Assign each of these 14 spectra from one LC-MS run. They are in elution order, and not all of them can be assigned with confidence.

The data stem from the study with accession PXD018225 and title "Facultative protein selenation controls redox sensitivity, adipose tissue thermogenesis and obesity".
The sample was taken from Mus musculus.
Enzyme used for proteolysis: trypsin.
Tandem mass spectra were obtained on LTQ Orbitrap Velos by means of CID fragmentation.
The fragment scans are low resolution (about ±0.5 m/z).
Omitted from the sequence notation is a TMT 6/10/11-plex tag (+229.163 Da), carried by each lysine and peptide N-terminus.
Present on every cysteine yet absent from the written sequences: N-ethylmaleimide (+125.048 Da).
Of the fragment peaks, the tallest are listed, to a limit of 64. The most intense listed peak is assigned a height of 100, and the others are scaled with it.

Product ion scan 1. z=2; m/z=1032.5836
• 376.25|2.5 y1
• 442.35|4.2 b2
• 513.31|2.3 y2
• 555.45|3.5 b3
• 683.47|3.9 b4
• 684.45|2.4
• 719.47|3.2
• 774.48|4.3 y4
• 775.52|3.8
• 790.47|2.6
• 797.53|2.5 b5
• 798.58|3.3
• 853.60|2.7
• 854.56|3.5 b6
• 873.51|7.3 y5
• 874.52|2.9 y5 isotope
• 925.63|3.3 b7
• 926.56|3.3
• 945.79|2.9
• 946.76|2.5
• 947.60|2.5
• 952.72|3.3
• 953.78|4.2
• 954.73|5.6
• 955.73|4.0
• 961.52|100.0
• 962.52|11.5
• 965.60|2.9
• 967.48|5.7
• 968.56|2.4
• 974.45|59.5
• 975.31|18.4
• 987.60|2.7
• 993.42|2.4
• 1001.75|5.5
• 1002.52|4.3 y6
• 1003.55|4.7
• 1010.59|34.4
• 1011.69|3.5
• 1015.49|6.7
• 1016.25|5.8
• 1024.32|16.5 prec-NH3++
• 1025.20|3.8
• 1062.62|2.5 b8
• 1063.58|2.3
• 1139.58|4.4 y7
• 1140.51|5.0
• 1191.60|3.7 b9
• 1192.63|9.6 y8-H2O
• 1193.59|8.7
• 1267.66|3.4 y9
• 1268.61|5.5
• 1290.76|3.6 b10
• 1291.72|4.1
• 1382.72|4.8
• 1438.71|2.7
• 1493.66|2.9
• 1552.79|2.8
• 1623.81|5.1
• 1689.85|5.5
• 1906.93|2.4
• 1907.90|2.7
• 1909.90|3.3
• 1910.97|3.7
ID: LVLQNGAHEVFNHK
ID confidence: fairly high
Modifications: only the fixed ones; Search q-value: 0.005

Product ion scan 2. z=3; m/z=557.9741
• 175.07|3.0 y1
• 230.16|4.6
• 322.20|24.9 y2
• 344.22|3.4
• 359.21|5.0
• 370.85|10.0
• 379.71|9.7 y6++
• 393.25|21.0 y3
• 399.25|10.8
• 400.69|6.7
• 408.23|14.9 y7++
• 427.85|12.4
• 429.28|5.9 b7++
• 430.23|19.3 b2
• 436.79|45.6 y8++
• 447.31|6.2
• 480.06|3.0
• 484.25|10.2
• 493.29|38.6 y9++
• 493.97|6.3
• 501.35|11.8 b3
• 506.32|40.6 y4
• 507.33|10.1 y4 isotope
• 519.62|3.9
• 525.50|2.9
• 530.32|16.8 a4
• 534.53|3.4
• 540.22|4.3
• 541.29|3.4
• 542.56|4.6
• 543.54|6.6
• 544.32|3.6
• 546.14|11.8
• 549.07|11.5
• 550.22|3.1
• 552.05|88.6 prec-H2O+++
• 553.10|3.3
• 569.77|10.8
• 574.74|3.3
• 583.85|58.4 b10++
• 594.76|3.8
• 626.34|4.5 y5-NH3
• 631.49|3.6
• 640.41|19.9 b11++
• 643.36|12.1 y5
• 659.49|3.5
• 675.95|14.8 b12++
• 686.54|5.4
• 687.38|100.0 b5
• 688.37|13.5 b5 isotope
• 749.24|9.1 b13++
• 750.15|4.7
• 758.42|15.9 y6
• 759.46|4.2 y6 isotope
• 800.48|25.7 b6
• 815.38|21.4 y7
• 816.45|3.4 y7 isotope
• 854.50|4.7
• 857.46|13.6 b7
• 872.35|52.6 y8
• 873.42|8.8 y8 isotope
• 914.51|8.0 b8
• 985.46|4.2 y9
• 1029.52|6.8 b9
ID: VTAGELGGN[Deamidated]HLAFR
ID confidence: high
Modifications: deamidation on N9; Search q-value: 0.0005

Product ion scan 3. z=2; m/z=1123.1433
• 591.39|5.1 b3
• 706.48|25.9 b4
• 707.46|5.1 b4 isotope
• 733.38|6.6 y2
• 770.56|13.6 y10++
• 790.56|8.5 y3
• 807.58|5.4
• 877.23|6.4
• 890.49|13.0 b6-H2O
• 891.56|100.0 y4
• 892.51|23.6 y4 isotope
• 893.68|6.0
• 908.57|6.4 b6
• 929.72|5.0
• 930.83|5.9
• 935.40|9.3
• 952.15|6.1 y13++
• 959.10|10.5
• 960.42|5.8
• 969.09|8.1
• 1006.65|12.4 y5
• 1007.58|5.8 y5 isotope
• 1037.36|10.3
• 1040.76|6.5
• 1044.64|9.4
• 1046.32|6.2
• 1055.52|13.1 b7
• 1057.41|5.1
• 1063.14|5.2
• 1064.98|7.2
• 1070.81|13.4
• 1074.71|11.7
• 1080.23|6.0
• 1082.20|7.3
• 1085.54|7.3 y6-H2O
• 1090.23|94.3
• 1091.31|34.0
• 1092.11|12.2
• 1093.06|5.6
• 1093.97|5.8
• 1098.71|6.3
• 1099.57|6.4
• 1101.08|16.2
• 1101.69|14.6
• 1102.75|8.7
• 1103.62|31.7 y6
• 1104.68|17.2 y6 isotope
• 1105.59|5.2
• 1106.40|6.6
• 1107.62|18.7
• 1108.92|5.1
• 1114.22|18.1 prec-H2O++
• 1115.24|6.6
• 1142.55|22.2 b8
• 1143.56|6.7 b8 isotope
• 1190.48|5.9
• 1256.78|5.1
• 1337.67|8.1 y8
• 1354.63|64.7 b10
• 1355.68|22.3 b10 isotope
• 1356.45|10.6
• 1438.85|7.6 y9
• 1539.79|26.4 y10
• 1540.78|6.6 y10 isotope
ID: LTFDTTFSPN[Deamidated]TGKK
ID confidence: high
Modifications: deamidation on N10; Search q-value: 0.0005

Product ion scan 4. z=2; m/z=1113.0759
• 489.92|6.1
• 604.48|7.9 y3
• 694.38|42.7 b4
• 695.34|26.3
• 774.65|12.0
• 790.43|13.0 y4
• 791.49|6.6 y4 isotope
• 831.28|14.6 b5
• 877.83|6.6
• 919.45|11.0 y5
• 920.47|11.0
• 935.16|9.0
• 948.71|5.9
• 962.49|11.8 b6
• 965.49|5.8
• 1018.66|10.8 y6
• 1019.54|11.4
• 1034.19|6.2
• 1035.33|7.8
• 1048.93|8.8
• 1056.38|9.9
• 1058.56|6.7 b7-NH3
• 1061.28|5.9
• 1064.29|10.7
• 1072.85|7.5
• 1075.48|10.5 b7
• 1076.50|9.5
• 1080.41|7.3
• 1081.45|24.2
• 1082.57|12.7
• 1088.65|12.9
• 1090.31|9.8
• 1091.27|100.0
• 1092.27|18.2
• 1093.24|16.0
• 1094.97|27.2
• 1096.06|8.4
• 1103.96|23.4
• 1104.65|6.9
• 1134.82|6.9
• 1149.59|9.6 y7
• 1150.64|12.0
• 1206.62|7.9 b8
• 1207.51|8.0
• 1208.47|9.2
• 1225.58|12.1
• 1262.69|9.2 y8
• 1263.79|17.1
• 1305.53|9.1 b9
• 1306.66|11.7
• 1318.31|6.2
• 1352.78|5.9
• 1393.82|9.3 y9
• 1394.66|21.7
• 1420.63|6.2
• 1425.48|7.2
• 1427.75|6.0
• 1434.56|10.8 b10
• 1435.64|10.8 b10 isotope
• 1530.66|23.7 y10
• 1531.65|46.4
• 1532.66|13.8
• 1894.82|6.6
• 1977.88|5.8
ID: TFTDHMLMVEWNNK isolated at M+1
ID confidence: high
Modifications: only the fixed ones; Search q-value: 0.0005

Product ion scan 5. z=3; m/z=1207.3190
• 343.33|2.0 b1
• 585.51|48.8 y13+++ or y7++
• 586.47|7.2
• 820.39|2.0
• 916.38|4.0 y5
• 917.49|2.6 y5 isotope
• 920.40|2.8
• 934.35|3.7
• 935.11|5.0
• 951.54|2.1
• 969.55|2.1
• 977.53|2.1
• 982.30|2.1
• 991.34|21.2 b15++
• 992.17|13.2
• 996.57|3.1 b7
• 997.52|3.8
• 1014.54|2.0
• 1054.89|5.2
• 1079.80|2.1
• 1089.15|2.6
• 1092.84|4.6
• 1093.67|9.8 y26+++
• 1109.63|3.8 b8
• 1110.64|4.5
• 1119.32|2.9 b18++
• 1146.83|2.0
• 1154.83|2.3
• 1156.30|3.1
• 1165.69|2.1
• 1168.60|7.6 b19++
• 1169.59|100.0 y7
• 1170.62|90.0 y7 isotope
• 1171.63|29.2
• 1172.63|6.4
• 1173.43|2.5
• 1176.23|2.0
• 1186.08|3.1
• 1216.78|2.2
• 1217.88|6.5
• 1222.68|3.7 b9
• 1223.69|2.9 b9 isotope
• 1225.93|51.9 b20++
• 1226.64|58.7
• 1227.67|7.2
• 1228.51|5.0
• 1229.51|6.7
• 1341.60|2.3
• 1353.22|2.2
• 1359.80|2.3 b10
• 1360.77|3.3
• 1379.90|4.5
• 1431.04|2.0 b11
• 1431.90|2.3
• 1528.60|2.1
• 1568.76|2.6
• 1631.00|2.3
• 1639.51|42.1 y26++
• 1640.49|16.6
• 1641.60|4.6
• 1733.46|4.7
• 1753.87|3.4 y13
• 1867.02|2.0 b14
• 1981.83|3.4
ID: IPEQSVLLLHACAHN[Deamidated]PTGVDPRPEQWK
ID confidence: low
Other candidates: IPEQSVLLLHACAHNPTGVDPRPEQWK isolated at M+1, very low; IPEQ[Deamidated]SVLLLHACAHNPTGVDPRPEQWK, very low

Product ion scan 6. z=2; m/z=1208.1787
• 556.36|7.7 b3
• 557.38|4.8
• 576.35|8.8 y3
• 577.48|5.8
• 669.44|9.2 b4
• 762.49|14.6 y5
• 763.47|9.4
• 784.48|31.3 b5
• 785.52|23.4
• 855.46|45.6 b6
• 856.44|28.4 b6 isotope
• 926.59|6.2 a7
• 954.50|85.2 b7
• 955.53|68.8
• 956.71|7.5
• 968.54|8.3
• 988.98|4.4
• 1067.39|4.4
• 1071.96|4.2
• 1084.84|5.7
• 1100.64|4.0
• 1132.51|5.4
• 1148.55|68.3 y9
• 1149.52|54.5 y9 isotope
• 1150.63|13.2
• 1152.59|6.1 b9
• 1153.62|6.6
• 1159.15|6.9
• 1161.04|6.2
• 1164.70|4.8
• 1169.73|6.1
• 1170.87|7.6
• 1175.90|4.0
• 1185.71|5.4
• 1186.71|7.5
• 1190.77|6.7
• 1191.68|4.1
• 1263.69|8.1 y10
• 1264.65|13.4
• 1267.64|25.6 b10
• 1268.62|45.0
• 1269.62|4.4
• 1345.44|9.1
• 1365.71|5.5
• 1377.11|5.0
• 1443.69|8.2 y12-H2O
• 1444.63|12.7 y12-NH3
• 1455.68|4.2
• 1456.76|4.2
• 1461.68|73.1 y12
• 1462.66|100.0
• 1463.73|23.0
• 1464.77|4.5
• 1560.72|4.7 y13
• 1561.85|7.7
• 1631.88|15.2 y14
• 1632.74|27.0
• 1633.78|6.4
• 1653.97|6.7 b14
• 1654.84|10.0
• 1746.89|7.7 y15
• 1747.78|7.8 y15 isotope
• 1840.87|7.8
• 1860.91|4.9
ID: VQVLDAVPTN[Deamidated]GLTDADVTK
ID confidence: high
Modifications: deamidation on N10; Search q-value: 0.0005

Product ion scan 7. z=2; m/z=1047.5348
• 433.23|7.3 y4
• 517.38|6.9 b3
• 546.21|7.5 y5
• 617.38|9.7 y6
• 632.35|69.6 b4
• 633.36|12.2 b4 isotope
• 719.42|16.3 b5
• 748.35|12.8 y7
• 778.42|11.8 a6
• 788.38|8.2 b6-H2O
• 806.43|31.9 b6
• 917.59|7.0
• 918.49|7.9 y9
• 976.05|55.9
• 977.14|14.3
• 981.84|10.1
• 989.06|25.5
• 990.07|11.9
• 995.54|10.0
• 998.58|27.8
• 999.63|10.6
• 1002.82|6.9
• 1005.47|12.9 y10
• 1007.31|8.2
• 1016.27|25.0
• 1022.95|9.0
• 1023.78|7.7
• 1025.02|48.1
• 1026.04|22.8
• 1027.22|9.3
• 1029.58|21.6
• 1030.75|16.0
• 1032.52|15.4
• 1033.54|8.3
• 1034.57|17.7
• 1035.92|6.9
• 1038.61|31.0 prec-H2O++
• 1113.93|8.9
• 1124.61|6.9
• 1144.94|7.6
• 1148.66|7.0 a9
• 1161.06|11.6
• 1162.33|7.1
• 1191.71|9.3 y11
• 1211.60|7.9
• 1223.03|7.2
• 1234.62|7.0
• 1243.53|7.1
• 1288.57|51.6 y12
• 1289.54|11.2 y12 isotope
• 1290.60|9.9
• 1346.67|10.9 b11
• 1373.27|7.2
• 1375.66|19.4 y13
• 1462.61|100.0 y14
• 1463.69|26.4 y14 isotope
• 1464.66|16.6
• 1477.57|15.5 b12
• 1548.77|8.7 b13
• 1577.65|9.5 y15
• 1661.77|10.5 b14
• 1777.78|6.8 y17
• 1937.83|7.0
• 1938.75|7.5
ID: SSLN[Deamidated]SSPWSGLMALGNSR
ID confidence: high
Modifications: deamidation on N4; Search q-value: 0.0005

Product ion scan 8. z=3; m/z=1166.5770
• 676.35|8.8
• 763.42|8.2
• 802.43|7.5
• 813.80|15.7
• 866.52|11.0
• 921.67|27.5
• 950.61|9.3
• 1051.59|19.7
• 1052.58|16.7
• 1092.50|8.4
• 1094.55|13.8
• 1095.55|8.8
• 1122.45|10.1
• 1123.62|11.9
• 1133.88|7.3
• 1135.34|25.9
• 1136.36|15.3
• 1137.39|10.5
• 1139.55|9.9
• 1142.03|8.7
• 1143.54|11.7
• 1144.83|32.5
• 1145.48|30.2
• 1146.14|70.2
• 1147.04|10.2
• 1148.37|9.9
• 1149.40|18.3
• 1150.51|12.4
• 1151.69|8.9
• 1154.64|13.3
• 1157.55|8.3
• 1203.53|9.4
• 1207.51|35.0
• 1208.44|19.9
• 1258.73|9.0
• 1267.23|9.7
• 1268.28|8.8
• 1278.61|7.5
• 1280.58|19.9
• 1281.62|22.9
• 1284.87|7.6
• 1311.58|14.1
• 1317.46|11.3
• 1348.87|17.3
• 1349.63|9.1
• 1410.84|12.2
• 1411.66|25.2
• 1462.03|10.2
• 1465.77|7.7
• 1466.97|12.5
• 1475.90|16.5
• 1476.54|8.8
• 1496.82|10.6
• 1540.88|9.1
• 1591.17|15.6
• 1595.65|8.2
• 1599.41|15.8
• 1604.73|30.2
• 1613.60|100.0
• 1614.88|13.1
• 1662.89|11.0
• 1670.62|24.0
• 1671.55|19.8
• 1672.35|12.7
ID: no peptide assigned

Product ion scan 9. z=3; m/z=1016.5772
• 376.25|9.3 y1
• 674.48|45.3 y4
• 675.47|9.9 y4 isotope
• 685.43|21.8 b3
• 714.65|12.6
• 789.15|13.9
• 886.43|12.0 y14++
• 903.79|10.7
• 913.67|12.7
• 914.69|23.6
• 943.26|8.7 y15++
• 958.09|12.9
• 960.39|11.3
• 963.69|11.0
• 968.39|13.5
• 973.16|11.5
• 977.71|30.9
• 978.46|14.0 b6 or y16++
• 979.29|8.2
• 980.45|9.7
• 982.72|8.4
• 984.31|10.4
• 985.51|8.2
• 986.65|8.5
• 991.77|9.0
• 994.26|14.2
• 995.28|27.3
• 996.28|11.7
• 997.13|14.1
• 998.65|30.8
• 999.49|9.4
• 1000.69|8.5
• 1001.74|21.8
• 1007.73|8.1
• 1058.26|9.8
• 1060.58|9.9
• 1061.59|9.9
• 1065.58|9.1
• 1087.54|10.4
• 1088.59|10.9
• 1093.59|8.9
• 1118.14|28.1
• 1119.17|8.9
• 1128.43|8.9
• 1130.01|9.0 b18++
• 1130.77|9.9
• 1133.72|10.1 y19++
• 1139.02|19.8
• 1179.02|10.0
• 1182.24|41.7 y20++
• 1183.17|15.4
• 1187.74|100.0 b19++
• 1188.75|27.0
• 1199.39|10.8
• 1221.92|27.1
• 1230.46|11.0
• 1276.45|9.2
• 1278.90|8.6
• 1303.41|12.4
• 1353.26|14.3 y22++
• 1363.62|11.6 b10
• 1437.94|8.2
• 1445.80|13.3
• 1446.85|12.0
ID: LCNPPVNAISPTVITEVRN[Deamidated]GLQK
ID confidence: medium

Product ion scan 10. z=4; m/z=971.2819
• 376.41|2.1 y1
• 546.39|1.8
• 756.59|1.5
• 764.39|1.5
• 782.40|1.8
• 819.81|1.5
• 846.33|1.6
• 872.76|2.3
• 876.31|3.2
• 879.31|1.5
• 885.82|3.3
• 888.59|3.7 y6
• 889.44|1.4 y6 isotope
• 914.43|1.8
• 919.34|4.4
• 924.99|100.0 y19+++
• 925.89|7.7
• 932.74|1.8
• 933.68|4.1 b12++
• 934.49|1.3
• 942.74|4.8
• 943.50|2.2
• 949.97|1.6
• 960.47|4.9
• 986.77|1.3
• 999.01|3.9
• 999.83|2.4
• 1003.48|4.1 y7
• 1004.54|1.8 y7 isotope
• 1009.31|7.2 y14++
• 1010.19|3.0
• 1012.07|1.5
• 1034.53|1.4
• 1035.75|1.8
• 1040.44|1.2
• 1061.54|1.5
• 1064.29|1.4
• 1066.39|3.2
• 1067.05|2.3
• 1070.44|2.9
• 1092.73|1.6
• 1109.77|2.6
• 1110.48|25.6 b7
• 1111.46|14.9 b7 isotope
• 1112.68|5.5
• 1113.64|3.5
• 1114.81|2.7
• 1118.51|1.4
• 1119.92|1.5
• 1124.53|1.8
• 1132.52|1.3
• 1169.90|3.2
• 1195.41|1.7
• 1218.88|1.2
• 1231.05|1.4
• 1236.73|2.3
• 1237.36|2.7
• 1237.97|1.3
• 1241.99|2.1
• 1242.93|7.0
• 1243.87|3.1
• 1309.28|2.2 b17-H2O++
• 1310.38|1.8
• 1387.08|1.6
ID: FFEEVNDPAKN[Deamidated]DALEKVEDDTLQGLK
ID confidence: low
Other candidates: FFEEVN[Deamidated]DPAKNDALEKVEDDTLQGLK, very low; FFEEVNDPAKNDALEKVEDDTLQ[Deamidated]GLK, very low
Same sequence; the site is what is uncertain.

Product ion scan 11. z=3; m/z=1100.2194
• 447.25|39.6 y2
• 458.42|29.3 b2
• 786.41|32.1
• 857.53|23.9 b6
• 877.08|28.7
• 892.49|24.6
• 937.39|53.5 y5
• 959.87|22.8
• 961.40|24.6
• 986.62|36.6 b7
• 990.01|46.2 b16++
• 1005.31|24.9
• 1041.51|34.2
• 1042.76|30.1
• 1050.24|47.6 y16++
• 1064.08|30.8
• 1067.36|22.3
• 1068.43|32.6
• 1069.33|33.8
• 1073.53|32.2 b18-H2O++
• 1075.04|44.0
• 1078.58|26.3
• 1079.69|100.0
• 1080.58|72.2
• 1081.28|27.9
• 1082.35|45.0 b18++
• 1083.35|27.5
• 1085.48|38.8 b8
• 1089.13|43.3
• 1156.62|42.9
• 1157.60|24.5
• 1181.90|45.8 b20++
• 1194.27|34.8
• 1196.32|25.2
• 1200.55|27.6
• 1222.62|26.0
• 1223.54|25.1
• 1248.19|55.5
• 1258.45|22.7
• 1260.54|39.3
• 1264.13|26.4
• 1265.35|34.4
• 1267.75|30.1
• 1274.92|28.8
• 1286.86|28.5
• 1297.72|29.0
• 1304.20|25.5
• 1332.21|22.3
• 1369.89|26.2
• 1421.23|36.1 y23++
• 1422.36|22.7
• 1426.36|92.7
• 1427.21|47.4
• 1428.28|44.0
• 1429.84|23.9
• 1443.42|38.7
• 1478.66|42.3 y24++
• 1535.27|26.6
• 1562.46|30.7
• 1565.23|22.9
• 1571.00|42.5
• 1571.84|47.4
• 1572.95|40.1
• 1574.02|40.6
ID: IDATQVEVNPFGETPEGQVVCFDAK with a sodium ion in place of a proton (+21.982 Da); the site is not settled
ID confidence: low

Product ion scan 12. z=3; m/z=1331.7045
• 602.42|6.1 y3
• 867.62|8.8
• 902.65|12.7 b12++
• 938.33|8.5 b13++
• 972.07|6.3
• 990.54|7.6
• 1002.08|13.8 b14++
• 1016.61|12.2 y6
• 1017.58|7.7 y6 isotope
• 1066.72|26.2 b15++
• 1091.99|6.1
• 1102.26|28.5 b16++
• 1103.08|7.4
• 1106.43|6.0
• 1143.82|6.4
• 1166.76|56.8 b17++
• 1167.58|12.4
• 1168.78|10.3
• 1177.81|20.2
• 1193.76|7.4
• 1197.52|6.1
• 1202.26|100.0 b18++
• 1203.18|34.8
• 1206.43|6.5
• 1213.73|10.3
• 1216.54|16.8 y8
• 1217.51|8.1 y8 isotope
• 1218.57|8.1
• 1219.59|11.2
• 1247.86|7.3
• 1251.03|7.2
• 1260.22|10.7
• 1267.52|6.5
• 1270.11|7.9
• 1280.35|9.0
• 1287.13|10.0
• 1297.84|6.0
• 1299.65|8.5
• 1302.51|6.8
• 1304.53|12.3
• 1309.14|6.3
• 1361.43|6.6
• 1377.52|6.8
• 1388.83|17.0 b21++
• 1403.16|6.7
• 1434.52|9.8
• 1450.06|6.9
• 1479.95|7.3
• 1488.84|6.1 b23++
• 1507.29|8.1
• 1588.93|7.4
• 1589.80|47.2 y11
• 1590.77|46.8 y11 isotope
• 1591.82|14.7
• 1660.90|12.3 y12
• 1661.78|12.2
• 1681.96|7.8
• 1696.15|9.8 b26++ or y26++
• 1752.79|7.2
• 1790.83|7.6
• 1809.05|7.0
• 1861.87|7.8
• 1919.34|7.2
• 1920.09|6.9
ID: EEIKEPESFNAAAQEAEAPYISIACDLIK isolated at M+1
ID confidence: high
Modifications: only the fixed ones; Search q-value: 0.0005

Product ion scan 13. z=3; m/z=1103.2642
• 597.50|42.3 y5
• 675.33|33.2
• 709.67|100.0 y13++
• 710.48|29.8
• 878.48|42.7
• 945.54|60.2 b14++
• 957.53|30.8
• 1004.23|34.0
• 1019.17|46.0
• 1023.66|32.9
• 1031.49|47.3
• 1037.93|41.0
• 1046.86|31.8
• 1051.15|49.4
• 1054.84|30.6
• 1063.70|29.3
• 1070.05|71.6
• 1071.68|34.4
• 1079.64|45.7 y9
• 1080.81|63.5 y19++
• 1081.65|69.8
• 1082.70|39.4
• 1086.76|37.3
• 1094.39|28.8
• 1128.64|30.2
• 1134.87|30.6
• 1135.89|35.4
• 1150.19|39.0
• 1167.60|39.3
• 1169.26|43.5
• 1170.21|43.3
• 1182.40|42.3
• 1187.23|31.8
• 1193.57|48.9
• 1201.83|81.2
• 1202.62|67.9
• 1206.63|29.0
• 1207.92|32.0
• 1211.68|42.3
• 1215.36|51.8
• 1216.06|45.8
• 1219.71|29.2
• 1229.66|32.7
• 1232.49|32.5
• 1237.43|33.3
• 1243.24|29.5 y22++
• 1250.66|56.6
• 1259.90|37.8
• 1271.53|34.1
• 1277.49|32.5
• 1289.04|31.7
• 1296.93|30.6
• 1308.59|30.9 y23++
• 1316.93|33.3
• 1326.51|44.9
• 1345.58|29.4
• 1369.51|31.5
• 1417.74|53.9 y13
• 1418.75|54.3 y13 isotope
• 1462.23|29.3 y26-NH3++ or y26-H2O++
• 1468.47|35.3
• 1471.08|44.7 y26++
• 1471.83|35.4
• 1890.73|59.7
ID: HPLDEVNLASCQLDPAGLHTLMPVLLR isolated at M+1
ID confidence: medium

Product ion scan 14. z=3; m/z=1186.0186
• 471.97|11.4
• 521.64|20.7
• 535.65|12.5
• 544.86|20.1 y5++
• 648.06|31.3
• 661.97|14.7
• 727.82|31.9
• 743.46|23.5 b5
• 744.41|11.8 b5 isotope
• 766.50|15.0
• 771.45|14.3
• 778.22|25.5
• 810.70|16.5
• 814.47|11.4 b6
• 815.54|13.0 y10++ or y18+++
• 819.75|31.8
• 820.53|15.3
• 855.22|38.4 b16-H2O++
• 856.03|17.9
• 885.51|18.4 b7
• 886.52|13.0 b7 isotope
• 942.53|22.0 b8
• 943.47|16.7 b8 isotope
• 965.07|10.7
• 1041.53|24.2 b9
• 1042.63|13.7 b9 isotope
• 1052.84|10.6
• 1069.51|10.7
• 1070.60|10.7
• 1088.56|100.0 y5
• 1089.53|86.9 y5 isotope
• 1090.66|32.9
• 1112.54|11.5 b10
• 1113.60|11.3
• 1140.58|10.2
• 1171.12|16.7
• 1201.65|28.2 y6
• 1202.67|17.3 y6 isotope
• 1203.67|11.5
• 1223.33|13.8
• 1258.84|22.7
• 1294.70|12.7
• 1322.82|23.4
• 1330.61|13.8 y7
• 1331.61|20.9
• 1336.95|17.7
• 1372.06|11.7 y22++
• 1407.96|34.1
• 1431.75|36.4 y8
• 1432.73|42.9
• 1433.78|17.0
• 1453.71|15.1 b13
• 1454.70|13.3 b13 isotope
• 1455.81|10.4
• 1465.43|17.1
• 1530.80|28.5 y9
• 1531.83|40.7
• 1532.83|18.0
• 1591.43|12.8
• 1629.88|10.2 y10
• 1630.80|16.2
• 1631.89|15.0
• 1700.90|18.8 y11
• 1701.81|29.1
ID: TALLDAAGVAS[Formyl]LLTTAEAVVTEIPKEEK
ID confidence: low
Other candidates: TALLDAAGVASLLT[Formyl]TAEAVVTEIPKEEK, very low; TALLDAAGVASLLTT[Formyl]AEAVVTEIPKEEK, very low
Same sequence; the site is what is uncertain.